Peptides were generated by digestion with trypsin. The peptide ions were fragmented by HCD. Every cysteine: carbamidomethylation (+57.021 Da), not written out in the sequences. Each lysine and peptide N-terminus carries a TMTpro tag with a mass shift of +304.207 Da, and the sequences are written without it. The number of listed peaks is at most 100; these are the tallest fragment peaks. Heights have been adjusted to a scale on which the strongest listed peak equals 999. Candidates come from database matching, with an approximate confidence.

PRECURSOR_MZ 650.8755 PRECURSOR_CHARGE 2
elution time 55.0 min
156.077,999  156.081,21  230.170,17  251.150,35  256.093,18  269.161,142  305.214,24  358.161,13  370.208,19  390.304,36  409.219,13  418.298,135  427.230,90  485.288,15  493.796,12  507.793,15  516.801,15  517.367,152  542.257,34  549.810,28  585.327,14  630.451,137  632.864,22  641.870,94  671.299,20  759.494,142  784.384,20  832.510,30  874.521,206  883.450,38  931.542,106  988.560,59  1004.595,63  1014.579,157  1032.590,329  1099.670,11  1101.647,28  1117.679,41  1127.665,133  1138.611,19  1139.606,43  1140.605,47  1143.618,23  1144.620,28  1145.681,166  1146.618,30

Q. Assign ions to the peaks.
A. [(156.077, "y(1) +H"), (269.161, "y(2) +L"), (370.208, "y(3) +T"), (427.230, "y(4) +G"), (542.257, "y(5) +D"), (671.299, "y(6) +E"), (784.384, "y(7) +L"), (883.450, "y(8) +V"), (418.298, "b(1) +I"), (517.367, "b(2) +V"), (630.451, "b(3) +L"), (759.494, "b(4) +E"), (874.521, "b(5) +D"), (931.542, "b(6) +G"), (1032.590, "b(7) +T"), (1145.681, "b(8) +L"), (251.150, "y(2)-H2O"), (409.219, "y(4)-H2O"), (1014.579, "b(7)-H2O"), (1127.665, "b(8)-H2O"), (390.304, "a(1)"), (1004.595, "a(7)"), (1117.679, "a(8)"), (641.870, "prec-H2O++"), (358.161, "int LED"), (305.214, "intact tag")]

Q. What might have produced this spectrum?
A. IVLEDGTLH [99%]

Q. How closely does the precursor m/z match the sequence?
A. Computed m/z 650.8752, giving +0.4 ppm error.

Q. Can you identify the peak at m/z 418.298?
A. The identity of the m/z 418.298 peak is b(1): the first residue (I), charge 1+.